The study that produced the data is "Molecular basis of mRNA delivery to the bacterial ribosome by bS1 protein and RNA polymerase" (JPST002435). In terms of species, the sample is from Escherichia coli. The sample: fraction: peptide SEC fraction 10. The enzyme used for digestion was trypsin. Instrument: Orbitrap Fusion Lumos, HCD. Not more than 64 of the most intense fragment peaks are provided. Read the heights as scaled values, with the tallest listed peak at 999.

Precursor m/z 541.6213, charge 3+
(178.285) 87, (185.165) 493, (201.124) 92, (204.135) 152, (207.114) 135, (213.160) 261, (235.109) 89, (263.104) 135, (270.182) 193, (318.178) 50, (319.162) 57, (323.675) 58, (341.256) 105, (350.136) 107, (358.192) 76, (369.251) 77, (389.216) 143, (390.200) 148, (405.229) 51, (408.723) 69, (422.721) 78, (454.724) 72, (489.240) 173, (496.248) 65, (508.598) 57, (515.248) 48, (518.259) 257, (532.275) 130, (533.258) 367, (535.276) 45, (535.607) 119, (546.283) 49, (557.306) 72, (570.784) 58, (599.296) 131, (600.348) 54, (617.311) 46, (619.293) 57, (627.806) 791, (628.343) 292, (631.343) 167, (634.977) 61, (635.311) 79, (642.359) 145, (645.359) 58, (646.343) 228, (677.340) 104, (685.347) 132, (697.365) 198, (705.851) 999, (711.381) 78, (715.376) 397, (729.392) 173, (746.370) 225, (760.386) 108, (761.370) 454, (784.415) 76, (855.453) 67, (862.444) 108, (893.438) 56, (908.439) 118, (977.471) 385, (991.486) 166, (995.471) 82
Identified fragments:
* 405.229 = y3 +MVR
* 685.347 = y5 +E(me)H
* 784.415 = y6 +V
* 855.453 = y7 +A
* 570.784 = y11++
* 599.296 = y12++ +G
* 627.806 = y13++ +G
* 677.340 = y14++ +V
* 705.851 = y15++ +G
* 508.598 = y16+++ +I
* 213.160 = b2 +VI
* 270.182 = b3 +G
* 369.251 = b4 +V
* 619.293 = y13-NH3++
* 185.165 = a2
* 341.256 = a4
First choice: VIGVGGGGGNAVE(me)HMVR
Estimated confidence: 85%
Elemental formula: C68H115N23O21S; Monoisotopic mass: 1621.8359 Da; Explained intensity: 36%; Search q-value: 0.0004; Protein: Cell division protein FtsZ (ftsZ, P0A9A8)